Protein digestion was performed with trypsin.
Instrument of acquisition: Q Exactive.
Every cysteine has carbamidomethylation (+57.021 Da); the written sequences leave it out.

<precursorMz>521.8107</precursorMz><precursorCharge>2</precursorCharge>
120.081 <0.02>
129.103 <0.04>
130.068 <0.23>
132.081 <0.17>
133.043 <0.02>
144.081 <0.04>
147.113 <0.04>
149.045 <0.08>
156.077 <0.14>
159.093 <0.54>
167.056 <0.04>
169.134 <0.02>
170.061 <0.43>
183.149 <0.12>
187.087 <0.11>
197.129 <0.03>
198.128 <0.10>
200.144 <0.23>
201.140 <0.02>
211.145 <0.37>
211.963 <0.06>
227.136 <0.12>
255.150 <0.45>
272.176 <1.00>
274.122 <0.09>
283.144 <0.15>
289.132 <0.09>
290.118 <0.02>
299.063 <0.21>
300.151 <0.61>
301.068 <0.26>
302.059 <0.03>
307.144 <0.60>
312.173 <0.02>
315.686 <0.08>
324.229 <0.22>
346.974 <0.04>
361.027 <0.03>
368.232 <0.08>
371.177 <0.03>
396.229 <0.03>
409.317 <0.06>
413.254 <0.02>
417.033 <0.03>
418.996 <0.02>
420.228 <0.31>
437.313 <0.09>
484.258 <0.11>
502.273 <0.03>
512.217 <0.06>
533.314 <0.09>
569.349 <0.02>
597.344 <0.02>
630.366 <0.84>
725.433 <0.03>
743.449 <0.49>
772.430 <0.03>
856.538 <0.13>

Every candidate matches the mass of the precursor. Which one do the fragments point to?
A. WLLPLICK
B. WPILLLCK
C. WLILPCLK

Which one? A, WLLPLICK.

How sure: almost certain, 99%
Identified fragments:
129.103 → y1-18
133.043 → Imm-C(cam)
147.113 → y1
159.093 → Imm-W
183.149 → int LP-28
211.145 → int LP
272.176 → a2
274.122 → int IC
289.132 → y2-18
290.118 → y2-17
307.144 → y2
315.686 → y5^2
324.229 → int LLP
413.254 → b3
420.228 → y3
437.313 → int LLPL
484.258 → int PLIC
533.314 → y4
630.366 → y5
743.449 → y6
856.538 → y7